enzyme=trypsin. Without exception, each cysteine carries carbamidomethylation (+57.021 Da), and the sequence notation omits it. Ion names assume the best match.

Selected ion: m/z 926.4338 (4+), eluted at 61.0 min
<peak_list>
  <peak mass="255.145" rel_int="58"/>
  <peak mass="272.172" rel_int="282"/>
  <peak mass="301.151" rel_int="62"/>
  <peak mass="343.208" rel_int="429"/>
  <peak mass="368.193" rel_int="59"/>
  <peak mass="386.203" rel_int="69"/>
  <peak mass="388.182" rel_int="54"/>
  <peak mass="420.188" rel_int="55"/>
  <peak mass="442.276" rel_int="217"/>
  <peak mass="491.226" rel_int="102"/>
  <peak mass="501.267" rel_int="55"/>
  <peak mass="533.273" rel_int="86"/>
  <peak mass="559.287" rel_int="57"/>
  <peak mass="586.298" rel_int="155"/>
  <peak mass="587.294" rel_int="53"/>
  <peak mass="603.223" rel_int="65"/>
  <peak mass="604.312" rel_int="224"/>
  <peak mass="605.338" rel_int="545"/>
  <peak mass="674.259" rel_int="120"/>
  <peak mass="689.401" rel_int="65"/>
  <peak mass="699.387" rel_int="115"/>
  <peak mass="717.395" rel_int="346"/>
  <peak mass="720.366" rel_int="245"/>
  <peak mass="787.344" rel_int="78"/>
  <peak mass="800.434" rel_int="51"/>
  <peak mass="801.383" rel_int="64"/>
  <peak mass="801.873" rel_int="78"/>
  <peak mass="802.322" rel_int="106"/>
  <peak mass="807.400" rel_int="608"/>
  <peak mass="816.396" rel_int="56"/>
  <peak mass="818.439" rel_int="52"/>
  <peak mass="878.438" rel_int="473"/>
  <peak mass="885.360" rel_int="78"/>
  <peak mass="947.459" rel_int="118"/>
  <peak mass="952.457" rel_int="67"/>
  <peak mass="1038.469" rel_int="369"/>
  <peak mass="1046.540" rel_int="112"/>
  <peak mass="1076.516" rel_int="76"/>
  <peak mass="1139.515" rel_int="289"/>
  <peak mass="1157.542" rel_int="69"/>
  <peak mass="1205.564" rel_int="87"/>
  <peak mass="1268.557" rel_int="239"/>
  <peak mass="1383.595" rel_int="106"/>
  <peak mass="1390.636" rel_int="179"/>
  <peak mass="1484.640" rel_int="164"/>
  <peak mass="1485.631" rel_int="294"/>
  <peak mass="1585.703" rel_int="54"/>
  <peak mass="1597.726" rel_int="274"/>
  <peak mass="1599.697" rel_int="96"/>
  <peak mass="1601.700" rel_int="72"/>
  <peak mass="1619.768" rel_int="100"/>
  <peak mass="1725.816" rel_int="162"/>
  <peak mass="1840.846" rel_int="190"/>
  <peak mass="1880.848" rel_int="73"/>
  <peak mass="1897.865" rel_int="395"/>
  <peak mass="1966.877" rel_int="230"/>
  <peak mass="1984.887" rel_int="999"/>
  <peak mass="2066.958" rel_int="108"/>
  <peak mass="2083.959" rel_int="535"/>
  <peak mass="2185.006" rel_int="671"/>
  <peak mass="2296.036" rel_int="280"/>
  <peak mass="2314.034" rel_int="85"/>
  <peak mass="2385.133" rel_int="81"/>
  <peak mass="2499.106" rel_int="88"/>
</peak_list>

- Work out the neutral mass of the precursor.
  Computed: 3701.706 Da. Method: (m/z − 1.00728) × 4.

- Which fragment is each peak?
  272.172,y2 +PR
343.208,y3 +A
442.276,y4 +V
605.338,y5 +Y
720.366,y6 +D
807.400,y7 +S
878.438,y8 +A
1038.469,y9 +C
1139.515,y10 +T
1268.557,y11 +E
1383.595,y12 +D
1484.640,y13 +T
1597.726,y14 +L
1725.816,y15 +K
1840.846,y16 +N(+0.98)
1897.865,y17 +G
1984.887,y18 +S
2083.959,y19 +V
2185.006,y20 +T
1585.703,y29 2+
386.203,b4
533.273,b5 +F
604.312,b6 +A
717.395,b7 +I
818.439,b8 +T
1076.516,b10 +EE
1205.564,b11 +E
1390.636,b13 +NA
1619.768,b15 +QT
255.145,y2-NH3
1880.848,y17-NH3
1966.877,y18-H2O
2066.958,y19-NH3
2296.036,y21-NH3
368.193,b4-H2O
586.298,b6-H2O
699.387,b7-H2O
800.434,b8-H2O
689.401,a7
301.151,AQT internal
388.182,SGN(+0.98)K internal
420.188,GSQF internal
1485.631,y13 isotope

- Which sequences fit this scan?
  IGSQFAITEEENAQTVSGN(+0.98)KLTDETCASDYVAPR
Conf.: 0.90

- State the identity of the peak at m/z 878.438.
  The peak at m/z 878.438 belongs to y8, i.e. the last 8 residues (ASDYVAPR), charge 1+.

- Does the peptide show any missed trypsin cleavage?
  Total missed: 1 (after K20).

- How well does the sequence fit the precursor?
  Against the calculated m/z of 926.4323, the error is +1.6 ppm.